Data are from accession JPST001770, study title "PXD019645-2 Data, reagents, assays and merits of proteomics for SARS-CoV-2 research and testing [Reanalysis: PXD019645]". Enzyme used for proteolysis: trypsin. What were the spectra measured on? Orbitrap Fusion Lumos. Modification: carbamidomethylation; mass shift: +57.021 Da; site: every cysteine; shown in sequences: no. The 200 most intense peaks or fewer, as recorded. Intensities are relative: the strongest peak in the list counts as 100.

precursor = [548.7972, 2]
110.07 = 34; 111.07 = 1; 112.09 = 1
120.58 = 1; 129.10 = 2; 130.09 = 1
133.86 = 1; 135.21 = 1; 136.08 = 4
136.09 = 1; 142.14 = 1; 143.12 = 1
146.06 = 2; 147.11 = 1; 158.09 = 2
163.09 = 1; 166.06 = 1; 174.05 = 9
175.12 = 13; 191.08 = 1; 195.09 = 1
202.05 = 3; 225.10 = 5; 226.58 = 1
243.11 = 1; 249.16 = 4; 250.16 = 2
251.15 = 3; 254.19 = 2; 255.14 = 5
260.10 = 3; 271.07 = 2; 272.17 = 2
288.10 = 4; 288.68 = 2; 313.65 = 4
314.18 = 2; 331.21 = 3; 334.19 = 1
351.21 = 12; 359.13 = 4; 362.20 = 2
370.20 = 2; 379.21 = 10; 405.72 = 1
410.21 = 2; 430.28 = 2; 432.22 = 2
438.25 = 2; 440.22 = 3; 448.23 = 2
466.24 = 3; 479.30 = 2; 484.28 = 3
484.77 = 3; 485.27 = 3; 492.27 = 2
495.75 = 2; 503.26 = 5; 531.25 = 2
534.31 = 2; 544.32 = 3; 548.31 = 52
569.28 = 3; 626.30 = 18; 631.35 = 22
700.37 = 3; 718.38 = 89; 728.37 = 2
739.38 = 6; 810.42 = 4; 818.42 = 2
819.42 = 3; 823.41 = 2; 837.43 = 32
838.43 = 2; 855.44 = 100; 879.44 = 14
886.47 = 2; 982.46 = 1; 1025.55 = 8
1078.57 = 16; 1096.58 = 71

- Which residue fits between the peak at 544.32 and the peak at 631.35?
  The residue matching the gap of 87.03 is serine (S), residue mass 87.03.

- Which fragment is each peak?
  110.07 -> Imm-H, 111.07 -> Imm-H M+1, 112.09 -> Imm-R-NH3, 158.09 -> y1-NH3, 175.12 -> y1, 225.10 -> int. HS, 251.15 -> int. IH, 314.18 -> y3-NH3, 331.21 -> y3, 351.21 -> a4, 379.21 -> b4, 430.28 -> y4, 448.23 -> b5-H2O, 466.24 -> b5, 484.77 -> y9^2, 485.27 -> y9^2 M+1, 544.32 -> y5, 631.35 -> y6, 700.37 -> y7-H2O, 718.38 -> y7, 823.41 -> b9, 837.43 -> y8-H2O, 838.43 -> y8-H2O M+1, 855.44 -> y8, 1025.55 -> y10, 1096.58 -> precursor

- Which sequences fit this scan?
  AGIHSSNVGVR (almost certain, 99%)

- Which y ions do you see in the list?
  y1, y3, y4, y5, y6, y7, y8, y9 and y10.

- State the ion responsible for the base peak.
  What appears at m/z 855.44 is y8, namely the last 8 residues (HSSNVGVR), charge 1+.